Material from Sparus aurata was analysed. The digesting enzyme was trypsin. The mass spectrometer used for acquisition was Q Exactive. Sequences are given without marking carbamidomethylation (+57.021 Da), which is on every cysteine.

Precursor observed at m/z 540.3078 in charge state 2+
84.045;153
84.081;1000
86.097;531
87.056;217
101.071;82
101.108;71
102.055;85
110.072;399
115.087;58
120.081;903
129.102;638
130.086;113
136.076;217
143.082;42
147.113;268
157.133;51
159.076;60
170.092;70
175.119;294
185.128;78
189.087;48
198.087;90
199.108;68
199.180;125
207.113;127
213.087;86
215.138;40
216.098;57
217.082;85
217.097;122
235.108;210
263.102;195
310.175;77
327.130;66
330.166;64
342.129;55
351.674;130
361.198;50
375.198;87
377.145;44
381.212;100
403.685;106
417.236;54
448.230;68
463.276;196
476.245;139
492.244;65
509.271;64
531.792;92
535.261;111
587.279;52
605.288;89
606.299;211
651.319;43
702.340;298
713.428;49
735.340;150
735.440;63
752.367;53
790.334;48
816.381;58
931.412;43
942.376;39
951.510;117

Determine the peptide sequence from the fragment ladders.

For the precursor at m/z 540.3078 in charge state 2+, the neutral mass is 1078.601 Da.

From a start of water plus a proton (19.018), the y ions read from the C-terminal end:
y1 147.113: +128.095 = K
y2 310.175: +163.062 = Y
y3 381.212: +71.037 = A
y4 509.271: +128.059 = Q
y6 735.440: +226.169 = possibly L/I + L/I
y8 951.510: +216.070 = a gap that could be D + T, or E + S
Taking the last y ion from MH+ leaves 128.10 = K

Combined: K[216.070 Da][226.169 Da]QAYK. These steps give only the mass of each gap.

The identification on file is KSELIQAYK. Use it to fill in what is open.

216.070 Da is SE, whose residues add up to 216.075.
226.169 Da is LI, whose residues add up to 226.168.
Its calculated mass is 1078.602 Da, and the precursor gives 1078.601.

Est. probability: 99%
Fragment annotation:
84.081	imm. K-NH3
129.102	y1-H2O+
86.097	imm. L/I
147.113	y1+
136.076	imm. Y
84.045	imm. E-H2O
951.510	y8+
130.086	y1-NH3+
381.212	y3+
531.792	precursor-NH3++
102.055	imm. E
101.071	imm. Q
310.175	y2+
101.108	a1+
199.108	b2-NH3+
492.244	y4-NH3+
509.271	y4+
735.440	y6+
Probably mixed in: FDNPETAER (2+, m/z 539.74): y1+ 175.119, b2+ 263.102, y3+ 375.198, b3+ 377.145, y4+ 476.245, y5+ 605.288, y6+ 702.340, y7+ 816.381, y8+ 931.412